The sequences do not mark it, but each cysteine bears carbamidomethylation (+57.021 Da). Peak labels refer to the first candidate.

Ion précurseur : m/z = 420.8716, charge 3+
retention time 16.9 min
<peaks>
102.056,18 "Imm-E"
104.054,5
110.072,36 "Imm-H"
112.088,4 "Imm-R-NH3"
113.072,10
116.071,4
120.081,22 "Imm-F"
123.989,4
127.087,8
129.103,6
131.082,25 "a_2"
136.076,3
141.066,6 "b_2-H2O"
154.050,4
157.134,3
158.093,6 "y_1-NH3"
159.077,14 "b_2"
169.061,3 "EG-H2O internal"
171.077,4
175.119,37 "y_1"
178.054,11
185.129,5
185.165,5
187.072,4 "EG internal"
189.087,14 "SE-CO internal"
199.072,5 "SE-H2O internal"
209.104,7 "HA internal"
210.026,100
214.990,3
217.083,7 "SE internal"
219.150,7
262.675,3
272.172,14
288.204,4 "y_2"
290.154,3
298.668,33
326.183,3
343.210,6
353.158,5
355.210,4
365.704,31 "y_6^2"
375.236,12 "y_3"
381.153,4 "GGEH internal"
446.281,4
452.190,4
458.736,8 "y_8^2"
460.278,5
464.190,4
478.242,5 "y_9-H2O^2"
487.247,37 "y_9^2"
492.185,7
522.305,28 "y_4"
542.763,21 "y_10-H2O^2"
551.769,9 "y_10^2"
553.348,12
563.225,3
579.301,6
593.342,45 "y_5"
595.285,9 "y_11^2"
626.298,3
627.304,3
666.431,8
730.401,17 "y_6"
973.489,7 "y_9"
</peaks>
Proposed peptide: ASEGGEHAFSLR 99%
Molecular formula: C53H81N17O19
Explained intensity: 59%
Backbone bonds with an ion: 10 of 11
Protein: Uncharacterized protein (NITINOP_1582, A0A0S4KTC6)
Residues: 212-223
Protein's organism: Candidatus Nitrospira
Measured neutral mass: 1259.593 Da

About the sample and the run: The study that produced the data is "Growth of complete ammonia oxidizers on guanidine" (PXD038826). The analysed material came from Candidatus Nitrospira inopinata. Protease: trypsin. How were the spectra acquired? On Q Exactive HF, using HCD.